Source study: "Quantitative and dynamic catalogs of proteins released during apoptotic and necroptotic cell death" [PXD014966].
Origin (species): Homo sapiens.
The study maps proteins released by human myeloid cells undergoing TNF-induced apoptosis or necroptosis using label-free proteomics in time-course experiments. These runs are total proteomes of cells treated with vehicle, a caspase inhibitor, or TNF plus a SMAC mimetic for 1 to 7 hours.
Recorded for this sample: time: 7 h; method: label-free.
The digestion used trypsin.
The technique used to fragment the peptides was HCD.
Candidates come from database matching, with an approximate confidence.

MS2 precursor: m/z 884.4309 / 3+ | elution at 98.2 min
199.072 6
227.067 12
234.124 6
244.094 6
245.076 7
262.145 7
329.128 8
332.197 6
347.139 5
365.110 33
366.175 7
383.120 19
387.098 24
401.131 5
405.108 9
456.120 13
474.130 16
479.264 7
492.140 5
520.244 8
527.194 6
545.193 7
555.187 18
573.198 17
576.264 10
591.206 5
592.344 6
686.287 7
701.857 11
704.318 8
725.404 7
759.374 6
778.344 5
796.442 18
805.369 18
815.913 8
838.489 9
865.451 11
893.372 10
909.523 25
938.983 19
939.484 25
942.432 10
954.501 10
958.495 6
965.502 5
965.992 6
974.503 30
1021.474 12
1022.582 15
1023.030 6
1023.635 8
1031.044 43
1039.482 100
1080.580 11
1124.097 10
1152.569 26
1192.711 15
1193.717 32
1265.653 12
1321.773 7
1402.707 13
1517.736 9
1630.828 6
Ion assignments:
ion	m/z
y5	576.26
y6	704.32
y7	805.37
y8	942.43
y9	1039.48
y9²⁺	520.24
y10	1152.57
y11	1265.65
y12	1402.71
y12²⁺	701.86
y13	1517.74
y13²⁺	759.37
y14	1630.83
y14²⁺	815.91
y15²⁺	865.45
y16²⁺	938.98
y18²⁺	1031.04
y19²⁺	1080.58
y20²⁺	1124.10
b2	245.08
b3	405.11
b4	492.14
b5	591.21
b9	1021.47
y17-H2O²⁺	965.50
y17-NH3²⁺	965.99
b2-H2O	227.07
b3-H2O	387.10
b4-H2O	474.13
b5-H2O	573.20
b6-H2O	686.29
int C[+57.0215]SV-H2O	329.13
int LAF	332.20
int C[+57.0215]SV	347.14
int LDH	366.18
int LDHL	479.26
y16²⁺ iso1	939.48
Peptide: EDC[+57.0215]SVLAFVLDHLLPHTQNAEDK
Estimated confidence: secure
Mods: carbamidomethylation on C3
Molecular formula: C115H179N31O39S
Theoretical neutral mass: 2650.2697 Da
Intensity explained: 61%
Bonds covered: 16 of 22
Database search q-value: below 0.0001
Neutral mass: 2650.271 Da
Order not shown by the fragments: E1-D2, L6-A7, N19-K23